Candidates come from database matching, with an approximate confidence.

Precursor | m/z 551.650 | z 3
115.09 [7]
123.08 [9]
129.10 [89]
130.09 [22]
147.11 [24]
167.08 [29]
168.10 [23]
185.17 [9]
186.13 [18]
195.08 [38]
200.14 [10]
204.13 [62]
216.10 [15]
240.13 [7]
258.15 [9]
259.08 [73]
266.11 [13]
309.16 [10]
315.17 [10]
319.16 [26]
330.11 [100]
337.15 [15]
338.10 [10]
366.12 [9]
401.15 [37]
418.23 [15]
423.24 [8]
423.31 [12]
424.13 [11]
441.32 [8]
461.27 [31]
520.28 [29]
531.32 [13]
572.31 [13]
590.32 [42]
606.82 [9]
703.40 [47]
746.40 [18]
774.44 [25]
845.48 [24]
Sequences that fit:
#1 KAKLPPSGQSQLVDGK [99%]
Modified residues: none
Molecular formula: C72H125N21O23
Share of listed intensity explained: 33%
Bonds covered: 8 of 15
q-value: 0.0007
Source protein: DNA-directed RNA polymerase subunit beta (rpoB, A0A0K2GAJ6)
Species: Nitrospira moscoviensis
Measured neutral mass: 1651.928 Da
Order not shown by the fragments: K1-A2, K3-L4, P5-Q9, S10-Q11
Peak assignments: 129.10 [y1-H2O]; 204.13 [y2]; 319.16 [y3]; 147.11 [y1]; 130.09 [y1-NH3]; 186.13 [y2-H2O]; 746.40 [y7]; 418.23 [y4]; 531.32 [y5]; 423.31 [b4-H2O]; 200.14 [b2]; 606.82 [y12^2]; 441.32 [b4]

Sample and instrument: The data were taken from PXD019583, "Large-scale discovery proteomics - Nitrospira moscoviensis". Organism: Nitrospira moscoviensis. Experimental condition: strain: M-1; genome: NZ_CP011801.1; material: cells; medium: NOB mineral salts medium with nitrite; setting: membrane bioreactor, steady state; extract: membrane protein fraction (DDM solubilised). enzyme=trypsin. The instrument in this experiment was Q Exactive.